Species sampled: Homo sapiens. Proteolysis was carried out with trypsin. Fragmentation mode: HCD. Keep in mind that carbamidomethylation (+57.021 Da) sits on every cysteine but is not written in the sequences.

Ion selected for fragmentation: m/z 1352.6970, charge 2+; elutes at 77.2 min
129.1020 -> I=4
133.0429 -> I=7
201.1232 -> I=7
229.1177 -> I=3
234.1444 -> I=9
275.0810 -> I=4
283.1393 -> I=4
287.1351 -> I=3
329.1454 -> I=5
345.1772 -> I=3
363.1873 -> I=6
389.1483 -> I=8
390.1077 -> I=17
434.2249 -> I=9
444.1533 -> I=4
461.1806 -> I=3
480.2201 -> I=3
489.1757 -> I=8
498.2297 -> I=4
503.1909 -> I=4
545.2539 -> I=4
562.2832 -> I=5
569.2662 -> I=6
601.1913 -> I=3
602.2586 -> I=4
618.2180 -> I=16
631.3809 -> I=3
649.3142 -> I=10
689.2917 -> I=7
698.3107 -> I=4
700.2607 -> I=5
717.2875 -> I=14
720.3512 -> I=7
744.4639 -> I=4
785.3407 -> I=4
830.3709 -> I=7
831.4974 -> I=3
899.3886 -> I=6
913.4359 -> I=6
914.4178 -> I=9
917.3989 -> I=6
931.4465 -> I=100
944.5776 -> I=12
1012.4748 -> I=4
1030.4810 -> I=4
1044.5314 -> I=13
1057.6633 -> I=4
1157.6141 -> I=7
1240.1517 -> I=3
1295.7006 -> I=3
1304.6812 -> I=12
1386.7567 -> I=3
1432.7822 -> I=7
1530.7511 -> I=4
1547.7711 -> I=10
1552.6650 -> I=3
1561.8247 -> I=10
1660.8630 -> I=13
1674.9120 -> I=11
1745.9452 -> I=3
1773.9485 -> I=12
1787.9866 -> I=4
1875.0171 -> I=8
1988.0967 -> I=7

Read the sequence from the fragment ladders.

The neutral mass calculated from the precursor m/z 1352.6970 and charge 2+ is 2703.379 Da.

y series read C-terminus first; origin at water plus a proton (19.018):
y2 234.1444: +215.1266 = a gap that could be K + S
y3 363.1873: +129.0429 = E
y4 434.2249: +71.0376 = A
y5 562.2832: +128.0583 = Q
y6 649.3142: +87.0310 = S
y7 720.3512: +71.0370 = A
y9 931.4465: +211.0953 = a gap that could be N + P
y10 1044.5314: +113.0849 = L/I
y11 1157.6141: +113.0827 = L/I
y12 1304.6812: +147.0671 = F
y13 1432.7822: +128.1010 = K
y14 1561.8247: +129.0425 = E
y15 1674.9120: +113.0873 = L/I
y16 1787.9866: +113.0746 = L/I
y17 1875.0171: +87.0305 = S
y18 1988.0967: +113.0796 = L/I
Final y -> MH+: 716.29 = a gap of unknown composition

b series read N-terminus first; origin at a proton (1.007):
b2 229.1177: +228.1104 = a gap that could be D + L/I, or E + V, or M + P
b3 389.1483: +160.0306 = C(+57.02)
b4 503.1909: +114.0426 = N
b5 618.2180: +115.0271 = D
b6 717.2875: +99.0695 = V
b7 830.3709: +113.0834 = L/I
b8 917.3989: +87.0280 = S
b9 1030.4810: +113.0821 = L/I
b? 1547.7711: +517.2901 = a gap of unknown composition
b? 1660.8630: +113.0919 = L/I
b? 1773.9485: +113.0855 = L/I

So far the sequence reads [228.1104]CNDVLSLLEKFLL[211.0953]ASQAE[215.1266], with masses in place of the unread parts. I and L are not distinguished.

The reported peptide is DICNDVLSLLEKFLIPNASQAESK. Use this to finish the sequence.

228.1104 Da is DI, whose residues add up to 228.111.
211.0953 Da is PN, whose residues add up to 211.096.
215.1266 Da is SK, whose residues add up to 215.127.
Its calculated mass is 2703.379 Da, and the precursor gives 2703.379.

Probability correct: 99%
Ions assigned:
| m/z | ion |
|---|---|
| 129.10 | y1-H2O+ |
| 133.04 | imm. C(cam) |
| 201.12 | a2+ |
| 229.12 | b2+ |
| 234.14 | y2+ |
| 275.08 | internal CN |
| 283.14 | internal PNA |
| 287.14 | internal ASQ |
| 329.15 | internal NDV |
| 345.18 | y3-H2O+ |
| 363.19 | y3+ |
| 389.15 | b3+ |
| 390.11 | internal CND |
| 434.22 | y4+ |
| 489.18 | internal CNDV |
| 498.23 | internal PNASQ |
| 503.19 | b4+ |
| 545.25 | y5-NH3+ |
| 562.28 | y5+ |
| 569.27 | internal PNASQA |
| 601.19 | b5-NH3+ |
| 618.22 | b5+ |
| 649.31 | y6+ |
| 689.29 | a6+ |
| 700.26 | b6-NH3+ |
| 717.29 | b6+ |
| 720.35 | y7+ |
| 830.37 | b7+ |
| 899.39 | b8-H2O+ |
| 913.44 | y9-H2O+ |
| 914.42 | y9-NH3+ |
| 917.40 | b8+ |
| 931.45 | y9+ |
| 1012.47 | b9-H2O+ |
| 1030.48 | b9+ |
| 1044.53 | y10+ |
| 1157.61 | y11+ |
| 1304.68 | y12+ |
| 1432.78 | y13+ |
| 1530.75 | b13-NH3+ |
| 1547.77 | b13+ |
| 1561.82 | y14+ |
| 1660.86 | b14+ |
| 1674.91 | y15+ |
| 1745.95 | a15+ |
| 1773.95 | b15+ |
| 1787.99 | y16+ |
| 1875.02 | y17+ |
| 1988.10 | y18+ |